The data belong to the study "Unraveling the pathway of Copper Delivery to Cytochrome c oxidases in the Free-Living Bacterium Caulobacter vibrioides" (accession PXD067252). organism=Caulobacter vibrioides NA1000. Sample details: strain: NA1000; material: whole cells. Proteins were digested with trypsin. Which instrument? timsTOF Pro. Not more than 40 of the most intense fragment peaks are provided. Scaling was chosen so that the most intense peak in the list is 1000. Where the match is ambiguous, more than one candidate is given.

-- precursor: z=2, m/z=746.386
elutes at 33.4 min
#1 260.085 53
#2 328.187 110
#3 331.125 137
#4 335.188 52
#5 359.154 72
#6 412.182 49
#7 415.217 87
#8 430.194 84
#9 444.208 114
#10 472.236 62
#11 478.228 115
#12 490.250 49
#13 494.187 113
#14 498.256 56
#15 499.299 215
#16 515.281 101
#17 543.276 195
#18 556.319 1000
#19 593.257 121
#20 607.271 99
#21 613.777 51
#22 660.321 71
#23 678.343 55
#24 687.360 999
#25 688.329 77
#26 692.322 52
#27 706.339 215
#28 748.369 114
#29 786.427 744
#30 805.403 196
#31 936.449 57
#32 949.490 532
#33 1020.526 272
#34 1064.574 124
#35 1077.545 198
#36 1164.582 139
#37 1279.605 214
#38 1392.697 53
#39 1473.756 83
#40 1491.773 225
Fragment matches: {"y4": 499.299, "y5": 556.319, "y6": 687.360, "y7": 786.427, "y8": 949.490, "y9": 1020.526, "y10": 1077.545, "y11": 1164.582, "y12": 1279.605, "y13": 1392.697, "b3": 328.187, "b4": 415.217, "b5": 472.236, "b6": 543.276, "b7": 706.339, "b8": 805.403, "b9": 936.449, "b7-H2O": 688.329, "a6": 515.281, "a7": 678.343, "internal-DSG": 260.085, "internal-DSGA": 331.125}
Putative peptide: VLDSGAYVMGPQVR - very high
Theoretical neutral mass: 1490.7551 Da | Intensity explained: 78% | Cleavages seen: 10 of 13 | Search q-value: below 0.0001 | Organism: Caulobacter vibrioides | Observed mass: 1490.757 Da | Order not fixed by the main ion series: P11-R14